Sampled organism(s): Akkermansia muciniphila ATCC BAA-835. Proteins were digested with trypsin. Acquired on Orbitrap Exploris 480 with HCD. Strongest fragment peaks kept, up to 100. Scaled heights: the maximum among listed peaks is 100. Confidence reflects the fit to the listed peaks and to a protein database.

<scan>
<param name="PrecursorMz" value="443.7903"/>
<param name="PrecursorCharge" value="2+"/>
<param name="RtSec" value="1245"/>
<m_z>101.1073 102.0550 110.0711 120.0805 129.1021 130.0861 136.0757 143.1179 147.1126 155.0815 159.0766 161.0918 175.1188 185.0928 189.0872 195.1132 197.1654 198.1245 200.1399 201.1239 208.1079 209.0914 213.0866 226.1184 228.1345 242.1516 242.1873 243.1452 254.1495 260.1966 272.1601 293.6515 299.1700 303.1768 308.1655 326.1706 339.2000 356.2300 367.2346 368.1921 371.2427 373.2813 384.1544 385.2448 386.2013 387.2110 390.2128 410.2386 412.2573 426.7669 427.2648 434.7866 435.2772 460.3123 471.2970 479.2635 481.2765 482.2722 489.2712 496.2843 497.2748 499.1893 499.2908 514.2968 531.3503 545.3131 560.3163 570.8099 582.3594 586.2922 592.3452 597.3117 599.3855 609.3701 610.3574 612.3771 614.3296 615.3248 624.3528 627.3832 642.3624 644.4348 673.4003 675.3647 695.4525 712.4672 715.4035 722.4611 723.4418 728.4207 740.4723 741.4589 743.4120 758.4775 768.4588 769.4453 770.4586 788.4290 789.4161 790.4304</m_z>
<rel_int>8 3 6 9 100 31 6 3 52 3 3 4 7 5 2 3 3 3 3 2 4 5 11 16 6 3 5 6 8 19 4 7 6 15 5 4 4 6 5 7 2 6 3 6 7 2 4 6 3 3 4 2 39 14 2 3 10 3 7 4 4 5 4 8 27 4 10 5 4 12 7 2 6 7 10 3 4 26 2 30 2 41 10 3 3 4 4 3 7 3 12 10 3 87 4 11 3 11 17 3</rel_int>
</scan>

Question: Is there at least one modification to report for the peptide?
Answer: No, none.

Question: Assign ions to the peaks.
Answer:
ion	m/z
y1+ +K	147.1126
y2+ +L	260.1966
y3+ +L	373.2813
y4+ +S	460.3123
y5+ +A	531.3503
y6+ +L	644.4348
y7+ +N	758.4775
b2+ +KN	243.1452
b3+ +L	356.2300
b4+ +A	427.2648
b5+ +S	514.2968
b6+ +L	627.3832
b7+ +L	740.4723
y1-H2O+	129.1021
y1-NH3+	130.0861
y2-H2O+	242.1873
b2-NH3+	226.1184
b3-NH3+	339.2000
b4-NH3+	410.2386
b5-H2O+	496.2843
b5-NH3+	497.2748
b6-H2O+	609.3701
b6-NH3+	610.3574
b7-H2O+	722.4611
b7-NH3+	723.4418
a1+	101.1073
a6+	599.3855
a7+	712.4672
parent-H2O++	434.7866
parent-NH3++	435.2772
int(AS)	159.0766
int(NL-CO)	200.1399
int(SL)	201.1239
int(NL)	228.1345
int(LAS-H2O)	254.1495
int(LAS)	272.1601
int(NLA)	299.1700
int(LASL)	385.2448
int(NLAS)	386.2013

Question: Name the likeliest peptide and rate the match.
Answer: KNLASLLK - 0.99

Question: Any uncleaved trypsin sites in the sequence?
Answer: 1 left uncut: after K1.

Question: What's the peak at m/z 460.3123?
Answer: The ion observed at m/z 460.3123 is y4+. It represents the last 4 residues (SLLK), charge 1+.

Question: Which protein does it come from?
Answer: Uncharacterized protein (Amuc_0364, B2UMZ7), residues 216 to 223.